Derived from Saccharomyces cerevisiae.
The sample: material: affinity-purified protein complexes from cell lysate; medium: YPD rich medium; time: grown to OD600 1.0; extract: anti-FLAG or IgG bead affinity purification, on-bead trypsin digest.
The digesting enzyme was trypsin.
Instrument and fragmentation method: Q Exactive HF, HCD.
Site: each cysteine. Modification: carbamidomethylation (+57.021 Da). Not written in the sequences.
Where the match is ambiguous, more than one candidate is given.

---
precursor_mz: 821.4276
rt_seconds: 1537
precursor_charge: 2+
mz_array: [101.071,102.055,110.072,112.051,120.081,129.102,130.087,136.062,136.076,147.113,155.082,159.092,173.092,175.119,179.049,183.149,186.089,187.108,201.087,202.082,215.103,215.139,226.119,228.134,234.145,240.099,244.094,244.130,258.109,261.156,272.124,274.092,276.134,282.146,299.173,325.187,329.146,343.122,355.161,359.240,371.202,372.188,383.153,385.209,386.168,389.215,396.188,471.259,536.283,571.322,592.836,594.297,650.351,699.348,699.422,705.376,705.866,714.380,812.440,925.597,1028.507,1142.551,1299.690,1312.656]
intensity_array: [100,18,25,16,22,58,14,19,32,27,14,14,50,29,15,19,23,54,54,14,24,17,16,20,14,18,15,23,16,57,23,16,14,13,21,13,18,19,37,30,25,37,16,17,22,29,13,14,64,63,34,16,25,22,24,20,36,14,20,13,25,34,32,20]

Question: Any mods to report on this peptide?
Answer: Yes, it is modified: deamidation on N4.

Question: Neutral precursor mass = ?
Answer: Neutral mass: 1640.841 Da; formula: (m/z − 1.00728) × 2.

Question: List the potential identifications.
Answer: DVQN(deam)GSDLIKPDAIR
Estimated probability: 0.98

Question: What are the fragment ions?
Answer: 175.119 -> y1, 359.240 -> y3, 571.322 -> y5, 699.422 -> y6, 592.836 -> y11^2, 1299.690 -> y12, 650.351 -> y12^2, 714.380 -> y13^2, 215.103 -> b2, 705.376 -> y13-H2O^2, 705.866 -> y13-NH3^2, 187.108 -> a2, 101.071 -> imm(Q)